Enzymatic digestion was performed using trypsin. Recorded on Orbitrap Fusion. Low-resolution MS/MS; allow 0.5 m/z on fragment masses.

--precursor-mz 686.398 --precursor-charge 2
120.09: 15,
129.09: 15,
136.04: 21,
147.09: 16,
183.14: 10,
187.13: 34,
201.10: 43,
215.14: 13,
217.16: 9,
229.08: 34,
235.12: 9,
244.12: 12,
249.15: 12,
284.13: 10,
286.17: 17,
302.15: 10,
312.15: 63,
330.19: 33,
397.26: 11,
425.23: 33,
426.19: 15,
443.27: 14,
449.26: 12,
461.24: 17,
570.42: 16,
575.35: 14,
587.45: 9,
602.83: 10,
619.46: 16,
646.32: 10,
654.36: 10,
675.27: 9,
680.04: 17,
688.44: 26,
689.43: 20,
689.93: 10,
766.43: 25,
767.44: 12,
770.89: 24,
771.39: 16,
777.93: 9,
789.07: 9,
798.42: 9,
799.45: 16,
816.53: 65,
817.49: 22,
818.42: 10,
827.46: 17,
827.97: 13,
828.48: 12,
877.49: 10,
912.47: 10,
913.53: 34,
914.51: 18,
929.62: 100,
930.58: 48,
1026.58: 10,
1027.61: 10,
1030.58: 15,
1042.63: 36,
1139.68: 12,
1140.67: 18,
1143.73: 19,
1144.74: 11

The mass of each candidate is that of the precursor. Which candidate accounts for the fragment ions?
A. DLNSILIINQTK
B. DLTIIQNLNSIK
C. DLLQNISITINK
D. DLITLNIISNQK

Choice B, DLTIIQNLNSIK.

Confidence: 99%
Fragment annotation:
y8	929.62
y7	816.53
b3-H2O	312.15
y8 13C	930.58
a2	201.10
y9	1042.63
b2	229.08
b4-H2O	425.23
b3	330.19
y6	688.44
y7 13C	817.49
y10	1143.73
y4	461.24
y1	147.09
y7-NH3	799.45
y1-H2O	129.09
b4	443.27
y10 13C	1144.74
a3	302.15
b7	798.42